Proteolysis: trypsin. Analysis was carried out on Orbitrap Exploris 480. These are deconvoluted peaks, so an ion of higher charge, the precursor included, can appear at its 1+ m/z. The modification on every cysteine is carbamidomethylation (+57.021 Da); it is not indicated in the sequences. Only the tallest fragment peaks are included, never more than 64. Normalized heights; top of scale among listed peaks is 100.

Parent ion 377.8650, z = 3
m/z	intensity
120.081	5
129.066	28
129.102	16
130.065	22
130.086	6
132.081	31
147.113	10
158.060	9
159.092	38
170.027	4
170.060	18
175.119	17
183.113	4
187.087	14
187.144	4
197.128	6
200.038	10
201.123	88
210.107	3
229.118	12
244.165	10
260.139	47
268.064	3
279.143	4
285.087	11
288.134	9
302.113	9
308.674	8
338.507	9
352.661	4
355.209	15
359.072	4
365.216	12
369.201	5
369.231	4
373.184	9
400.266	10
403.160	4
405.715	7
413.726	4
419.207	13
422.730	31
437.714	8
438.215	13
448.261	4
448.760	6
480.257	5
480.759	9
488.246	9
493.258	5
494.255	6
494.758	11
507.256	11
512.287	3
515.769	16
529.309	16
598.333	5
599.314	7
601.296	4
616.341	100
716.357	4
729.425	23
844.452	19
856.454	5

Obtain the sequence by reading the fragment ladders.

For precursor m/z 377.8650 and charge 3+: neutral mass 1130.573 Da.

y series read C-terminus first; origin at water plus a proton (19.018):
y1 147.113: +128.095 = K
y2 244.165: +97.052 = P
y3 400.266: +156.101 = R
y4 529.309: +129.043 = E
y5 616.341: +87.032 = S
y6 729.425: +113.084 = L/I
y7 844.452: +115.027 = D
How far from the last y ion to MH+? 287.13 = a gap that fits M + R, or T + W (order open)

b series from the N-terminal end, starting value H+ (1.007):
b2 288.134: +287.127 = a gap that fits M + R, or T + W (order open)
b3 403.160: +115.026 = D

These singly charged ions give only part of the sequence: {287.127}DLSERPK. Any L could be I.

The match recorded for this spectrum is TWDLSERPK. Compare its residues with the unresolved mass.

The gap of 287.127 is TW, calculated 287.127.
Peptide mass: 1130.572 Da (calculated).

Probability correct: 99%
Annotated peaks:
147.113 y1
244.165 y2
400.266 y3
529.309 y4
616.341 y5
308.674 y5^2+
729.425 y6
365.216 y6^2+
844.452 y7
422.730 y7^2+
515.769 y8^2+
288.134 b2
403.160 b3
129.102 y1-18
130.086 y1-17
512.287 y4-17
598.333 y5-18
599.314 y5-17
413.726 y7-18^2+
507.256 y8-17^2+
260.139 a2
183.113 int. LS-18
201.123 int. LS
229.118 int. DL
302.113 int. WD
373.184 int. SER
159.092 imm(W)